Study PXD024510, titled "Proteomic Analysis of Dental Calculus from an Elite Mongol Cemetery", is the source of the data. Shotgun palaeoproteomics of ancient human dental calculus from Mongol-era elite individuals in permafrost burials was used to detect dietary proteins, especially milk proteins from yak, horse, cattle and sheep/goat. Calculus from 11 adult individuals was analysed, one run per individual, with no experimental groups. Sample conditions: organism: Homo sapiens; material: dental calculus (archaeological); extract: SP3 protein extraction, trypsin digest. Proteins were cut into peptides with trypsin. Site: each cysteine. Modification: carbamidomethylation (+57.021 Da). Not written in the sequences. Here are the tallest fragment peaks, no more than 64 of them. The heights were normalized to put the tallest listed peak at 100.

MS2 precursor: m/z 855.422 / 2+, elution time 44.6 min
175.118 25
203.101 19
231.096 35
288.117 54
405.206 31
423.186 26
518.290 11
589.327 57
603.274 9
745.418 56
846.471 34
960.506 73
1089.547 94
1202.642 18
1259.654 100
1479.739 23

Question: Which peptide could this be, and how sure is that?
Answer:
1) TEGYGLENTGVALTER	confident

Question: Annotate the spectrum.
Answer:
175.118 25 y1
203.101 19 a2
231.096 35 b2
288.117 54 b3
405.206 31 y3
423.186 26 ?
518.290 11 y4
589.327 57 y5
603.274 9 b6-H2O
745.418 56 y7
846.471 34 y8
960.506 73 y9
1089.547 94 y10
1202.642 18 y11
1259.654 100 y12
1479.739 23 y14

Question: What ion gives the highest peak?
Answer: The ion y12 gives the peak at m/z 1259.654; it corresponds to the last 12 residues (GLENTGVALTER), charge 1+.

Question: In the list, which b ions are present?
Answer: b2 and b3.

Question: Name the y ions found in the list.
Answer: y1, y3, y4, y5, y7, y8, y9, y10, y11, y12 and y14.

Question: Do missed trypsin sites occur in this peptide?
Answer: None present.